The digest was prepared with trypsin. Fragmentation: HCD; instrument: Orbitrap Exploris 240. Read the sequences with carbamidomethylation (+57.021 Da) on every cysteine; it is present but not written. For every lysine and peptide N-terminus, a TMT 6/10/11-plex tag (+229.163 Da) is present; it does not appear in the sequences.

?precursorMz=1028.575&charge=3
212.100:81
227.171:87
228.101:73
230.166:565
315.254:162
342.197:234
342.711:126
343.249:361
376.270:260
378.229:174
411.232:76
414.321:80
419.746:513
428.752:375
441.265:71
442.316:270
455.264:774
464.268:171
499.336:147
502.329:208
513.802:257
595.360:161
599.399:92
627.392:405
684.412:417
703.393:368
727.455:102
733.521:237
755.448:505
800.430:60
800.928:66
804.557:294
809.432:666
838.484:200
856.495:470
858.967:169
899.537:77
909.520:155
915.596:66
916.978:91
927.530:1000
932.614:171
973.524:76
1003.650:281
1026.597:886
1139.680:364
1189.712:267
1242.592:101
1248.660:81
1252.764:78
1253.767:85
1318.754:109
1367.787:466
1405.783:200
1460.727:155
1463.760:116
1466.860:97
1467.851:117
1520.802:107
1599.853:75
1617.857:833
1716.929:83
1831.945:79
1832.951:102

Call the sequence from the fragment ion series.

Converting the precursor at m/z 1028.575 (3+) to neutral mass gives 3082.703 Da.

y-ion ladder, read starting at the C-terminus, from H2O plus a proton (19.018):
y1 376.270: +357.252 = K(+229.16)
y2 733.521: +357.251 = K(+229.16)
y3 804.557: +71.036 = A
y4 932.614: +128.057 = Q
y5 1003.650: +71.036 = A
y? 1189.712: +186.062 = possibly W, or A + D, or E + G (order not shown)
y? 1318.754: +129.042 = E
y? 1405.783: +87.029 = S
y? 1520.802: +115.019 = D
y? 1617.857: +97.055 = P
y? 1716.929: +99.072 = V
y? 1831.945: +115.016 = D
Taking the last y ion from MH+ leaves 1251.77 = a stretch of undetermined residues

Beginning at a proton (1.007), read the b ions from the N-terminus:
b1 343.249: +342.242 = L/I with the terminal +229.16
b2 442.316: +99.067 = V
b3 499.336: +57.020 = G
b4 627.392: +128.056 = Q
b5 684.412: +57.020 = G
b6 755.448: +71.036 = A
b7 856.495: +101.047 = T
b8 927.530: +71.035 = A
b9 1026.597: +99.067 = V
b10 1139.680: +113.083 = L/I
b11 1252.764: +113.084 = L/I
b12 1367.787: +115.023 = D
b13 1466.860: +99.073 = V

Together the steps give LVGQGATAVLLDVPDSE{186.062}AQAKK, with each open stretch written as its mass. Leu and Ile weigh the same, so both are written L.

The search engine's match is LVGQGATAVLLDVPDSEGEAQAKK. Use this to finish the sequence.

Gap 186.062 -> GE (186.064)
Total: 3082.748 Da calculated, 3082.703 Da from the precursor.

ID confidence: 99%
Ions assigned: 227.171 [int LL], 230.166 [intact tag], 315.254 [a1], 342.197 [int LLD], 343.249 [b1], 376.270 [y1], 414.321 [a2], 441.265 [int VLLD], 442.316 [b2], 499.336 [b3], 502.329 [y5++], 595.360 [y7++], 599.399 [a4], 627.392 [b4], 684.412 [b5], 703.393 [y9++], 727.455 [a6], 733.521 [y2], 755.448 [b6], 800.430 [y11-H2O++], 800.928 [y11-H2O++ isotope], 804.557 [y3], 809.432 [y11++], 838.484 [b7-H2O], 856.495 [b7], 858.967 [y12++], 899.537 [a8], 909.520 [b8-H2O], 915.596 [y4-NH3], 927.530 [b8], 932.614 [y4], 1003.650 [y5], 1026.597 [b9], 1139.680 [b10], 1189.712 [y7], 1252.764 [b11], 1253.767 [b11 isotope], 1318.754 [y8], 1367.787 [b12], 1405.783 [y9], 1466.860 [b13], 1520.802 [y10], 1599.853 [y11-H2O], 1617.857 [y11], 1716.929 [y12], 1831.945 [y13], 1832.951 [y13 isotope]